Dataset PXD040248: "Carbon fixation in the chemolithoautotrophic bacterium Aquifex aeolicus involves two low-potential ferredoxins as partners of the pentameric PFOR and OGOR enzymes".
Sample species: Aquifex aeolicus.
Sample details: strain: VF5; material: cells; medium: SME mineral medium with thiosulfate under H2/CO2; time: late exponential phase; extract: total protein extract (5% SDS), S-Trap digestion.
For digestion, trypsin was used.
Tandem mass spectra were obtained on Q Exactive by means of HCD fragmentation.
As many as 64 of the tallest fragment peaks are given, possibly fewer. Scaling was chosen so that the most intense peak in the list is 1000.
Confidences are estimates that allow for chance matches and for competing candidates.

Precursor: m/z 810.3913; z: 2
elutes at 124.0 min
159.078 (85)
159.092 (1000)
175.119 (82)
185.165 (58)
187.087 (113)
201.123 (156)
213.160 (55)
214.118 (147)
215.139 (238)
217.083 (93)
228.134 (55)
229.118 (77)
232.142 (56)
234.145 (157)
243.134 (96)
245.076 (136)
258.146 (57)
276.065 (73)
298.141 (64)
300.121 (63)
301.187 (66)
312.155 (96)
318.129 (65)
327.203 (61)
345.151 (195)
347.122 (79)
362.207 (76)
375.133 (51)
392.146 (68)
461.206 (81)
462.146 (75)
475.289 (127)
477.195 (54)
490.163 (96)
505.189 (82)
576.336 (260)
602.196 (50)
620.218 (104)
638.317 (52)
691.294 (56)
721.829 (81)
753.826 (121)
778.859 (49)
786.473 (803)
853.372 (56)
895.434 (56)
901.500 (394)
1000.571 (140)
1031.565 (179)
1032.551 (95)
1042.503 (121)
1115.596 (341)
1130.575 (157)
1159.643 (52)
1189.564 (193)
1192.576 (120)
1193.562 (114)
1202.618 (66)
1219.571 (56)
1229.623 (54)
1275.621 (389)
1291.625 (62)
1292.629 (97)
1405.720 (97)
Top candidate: TGWC[+57.0215]DVDPITLQSK
Posterior probability: 0.99
Also possible: none
Modifications: carbamidomethylation on C4 | Calculated monoisotopic mass: 1618.7661 Da | Intensity explained: 55% | Bonds covered: 10 of 13 | Order not fixed by the main ion series: T1-G2, P8-I9, S13-K14
Assignments: imm(W) (159.092) | y(7) (786.473) | y(8) (901.500) | y(11) (1275.621) | y(10) (1115.596) | y(5) (576.336) | internal IT (215.139) | y(2) (234.145) | y(9) (1000.571) | y(4) (475.289) | b(5) (620.218) | internal VDP (312.155) | internal C[+57.0215]DVD (490.163) | b(2) (159.078) | b(4) (505.189) | y(3) (362.207) | internal WC[+57.0215]D (462.146) | internal C[+57.0215]D (276.065) | a(4) (477.195) | y(11)^2+ (638.317) | internal C[+57.0215]DV (375.133) | b(5)-H2O (602.196)